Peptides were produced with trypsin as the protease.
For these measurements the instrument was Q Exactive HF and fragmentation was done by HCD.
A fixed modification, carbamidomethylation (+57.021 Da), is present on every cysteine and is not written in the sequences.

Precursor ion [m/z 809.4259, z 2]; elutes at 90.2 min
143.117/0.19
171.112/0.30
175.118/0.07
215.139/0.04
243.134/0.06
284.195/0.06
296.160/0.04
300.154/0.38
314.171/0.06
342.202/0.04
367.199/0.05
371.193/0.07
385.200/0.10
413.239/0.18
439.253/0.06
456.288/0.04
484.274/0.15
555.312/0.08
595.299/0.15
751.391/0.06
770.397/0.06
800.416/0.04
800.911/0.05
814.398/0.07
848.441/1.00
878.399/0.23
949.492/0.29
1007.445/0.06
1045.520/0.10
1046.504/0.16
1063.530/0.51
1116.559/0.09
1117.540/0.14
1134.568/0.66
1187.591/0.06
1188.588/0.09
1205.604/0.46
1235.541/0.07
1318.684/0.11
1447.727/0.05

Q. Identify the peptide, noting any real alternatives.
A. AVELAANTPGVCFIR [99%]

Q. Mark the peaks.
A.
m/z 143.117: a2
m/z 171.112: b2
m/z 175.118: y1
m/z 215.139: internal EL-CO
m/z 243.134: internal EL
m/z 296.160: internal ELA-H2O
m/z 300.154: b3
m/z 314.171: internal ELA
m/z 342.202: internal VEL
m/z 413.239: b4
m/z 484.274: b5
m/z 555.312: b6
m/z 595.299: y4
m/z 751.391: y6
m/z 770.397: b8
m/z 800.416: prec-H2O^2+
m/z 800.911: prec-NH3^2+
m/z 848.441: y7
m/z 949.492: y8
m/z 1045.520: y9-H2O
m/z 1046.504: y9-NH3
m/z 1063.530: y9
m/z 1116.559: y10-H2O
m/z 1117.540: y10-NH3
m/z 1134.568: y10
m/z 1187.591: y11-H2O
m/z 1188.588: y11-NH3
m/z 1205.604: y11
m/z 1318.684: y12
m/z 1447.727: y13

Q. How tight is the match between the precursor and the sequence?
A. That is an error of +1.7 ppm, since the calculated m/z is 809.4245.

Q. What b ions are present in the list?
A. b2, b3, b4, b5, b6 and b8.